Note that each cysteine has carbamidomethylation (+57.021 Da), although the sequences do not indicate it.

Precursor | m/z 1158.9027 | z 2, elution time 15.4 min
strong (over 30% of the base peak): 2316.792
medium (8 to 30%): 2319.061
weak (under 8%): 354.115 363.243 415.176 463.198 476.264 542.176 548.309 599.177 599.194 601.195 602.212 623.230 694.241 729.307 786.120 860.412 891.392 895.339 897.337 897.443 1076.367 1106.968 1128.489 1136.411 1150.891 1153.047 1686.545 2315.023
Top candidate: KSCSCGSGASDMGGMGGMGGMGMM[Oxidation]
Certainty: tentative
Lower-ranked matches: KSCSCGSGASDMGGMGGMGGMGM[Oxidation]M (doubtful)
These differ only in where the modification sits.
Fragment matches (first sequence): y3 = 354.115, y5 = 542.176, y6 = 599.194, b4 = 463.198, b5 = 623.230, b9 = 895.339, b23(2+) = 1076.367, prec = 2316.792

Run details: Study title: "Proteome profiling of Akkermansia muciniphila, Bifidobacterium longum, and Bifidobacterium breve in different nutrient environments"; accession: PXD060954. The sample comes from Akkermansia muciniphila ATCC BAA-835. The sample: strain: ATCC BAA-835; treatment: monoculture; medium: BHI base medium; material: cell pellet; time: 24 h. Protein cleavage by trypsin. The instrument in this experiment was timsTOF Pro.